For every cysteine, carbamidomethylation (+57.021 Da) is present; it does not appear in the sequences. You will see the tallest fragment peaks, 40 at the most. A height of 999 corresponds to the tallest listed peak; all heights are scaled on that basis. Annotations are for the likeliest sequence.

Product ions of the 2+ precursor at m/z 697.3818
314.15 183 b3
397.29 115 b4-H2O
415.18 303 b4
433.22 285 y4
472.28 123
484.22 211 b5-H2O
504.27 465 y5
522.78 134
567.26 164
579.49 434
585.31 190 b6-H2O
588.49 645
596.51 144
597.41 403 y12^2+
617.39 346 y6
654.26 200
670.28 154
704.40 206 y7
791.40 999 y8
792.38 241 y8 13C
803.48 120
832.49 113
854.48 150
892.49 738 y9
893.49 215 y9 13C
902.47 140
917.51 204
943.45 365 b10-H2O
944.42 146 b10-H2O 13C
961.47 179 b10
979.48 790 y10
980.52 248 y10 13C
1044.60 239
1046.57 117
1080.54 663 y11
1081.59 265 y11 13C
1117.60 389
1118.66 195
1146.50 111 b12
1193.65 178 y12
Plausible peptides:
* SLLTSTSSLANATK	very high, 99%
Modified residues: none
Elemental formula: C58H104N16O23
Monoisotopic mass: 1392.7460 Da
Mass error: +2.2 ppm
Share of listed intensity explained: 68%
Cleavages seen: 10 of 13
Protein match: Ribonuclease III (rnc, Q600P3)
Residues: 34-47
Organism: Mesomycoplasma hyopneumoniae
Order not fixed by the main ion series: S1-L2, N11-A12, T13-K14

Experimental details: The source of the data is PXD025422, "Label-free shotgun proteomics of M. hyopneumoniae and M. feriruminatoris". The study's record names Mesomycoplasma hyopneumoniae 232 and Mycoplasma feriruminatoris. Conditions of this sample: strain: 232; material: cells; medium: Hayflick medium without glucose with 0.5% sodium pyruvate; time: 48 h growth. The protease here was trypsin. Acquisition: CID on LTQ Orbitrap Velos. Expect fragment mass errors of up to 0.5 m/z.